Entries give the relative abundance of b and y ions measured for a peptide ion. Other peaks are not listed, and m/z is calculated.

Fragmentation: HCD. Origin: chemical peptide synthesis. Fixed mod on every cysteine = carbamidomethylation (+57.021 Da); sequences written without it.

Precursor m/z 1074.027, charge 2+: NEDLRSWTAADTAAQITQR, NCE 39
[
1074.554 / 999 = y10
894.971 / 935 = y16++
888.490 / 756 = y8
175.119 / 651 = y1
359.120 / 443 = b3
1259.565 / 420 = b11
244.093 / 351 = b2
1145.591 / 267 = y11
1246.639 / 224 = y12
628.305 / 183 = b5
1519.750 / 161 = y14
1003.517 / 156 = y9
404.225 / 134 = y3
303.178 / 133 = y2
1432.718 / 115 = y13
1502.687 / 99 = b14
952.485 / 93 = y17++
517.309 / 87 = y4
537.254 / 74 = b9++
715.337 / 69 = b6
645.368 / 69 = y5
716.405 / 64 = y6
]

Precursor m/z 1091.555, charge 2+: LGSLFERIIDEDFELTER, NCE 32
[
1038.474 / 999 = y8
1144.636 / 977 = b10
794.404 / 814 = y6
175.119 / 517 = y1
1388.706 / 363 = b12
518.293 / 353 = y4
518.297 / 353 = b5
768.389 / 293 = y12++
768.391 / 293 = b13++
909.431 / 165 = y7
1153.501 / 120 = y9
1273.679 / 110 = b11
803.441 / 103 = b7
405.209 / 103 = y3
1266.585 / 100 = y10
1029.609 / 79 = b9
1379.669 / 46 = y11
1664.813 / 41 = y13
1664.817 / 41 = b14
304.162 / 40 = y2
832.910 / 31 = y13++
832.912 / 31 = b14++
647.336 / 30 = y5
647.340 / 30 = b6
]

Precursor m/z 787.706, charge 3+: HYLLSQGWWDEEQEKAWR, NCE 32
[
301.130 / 999 = b2
1190.544 / 926 = y9
1376.623 / 682 = y10
799.410 / 552 = b7
1075.517 / 497 = y8
432.235 / 441 = y3
175.119 / 372 = y1
560.330 / 365 = y4
946.474 / 352 = y7
817.432 / 350 = y6
1030.995 / 349 = y16++
689.373 / 349 = y5
985.489 / 326 = b8
917.911 / 318 = y14++
414.214 / 298 = b3
361.198 / 295 = y2
527.298 / 288 = b4
974.453 / 252 = y15++
688.815 / 236 = y10++
1112.526 / 186 = y17++
810.365 / 182 = y12++
1619.724 / 167 = y12
400.208 / 149 = b7++
538.262 / 86 = y8++
1286.595 / 79 = b10
742.388 / 78 = b6
781.855 / 77 = y11++
]

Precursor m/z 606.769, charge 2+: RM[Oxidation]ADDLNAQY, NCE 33
[
605.235 / 999 = b5
718.319 / 584 = b6
832.362 / 575 = b7
903.399 / 275 = b8
182.081 / 262 = y1
452.203 / 177 = b8++
416.685 / 131 = b7++
490.208 / 95 = b4
310.140 / 94 = y2
1031.458 / 66 = b9
359.663 / 63 = b6++
303.121 / 53 = b5++
375.181 / 39 = b3
304.144 / 24 = b2
381.177 / 13 = y3
]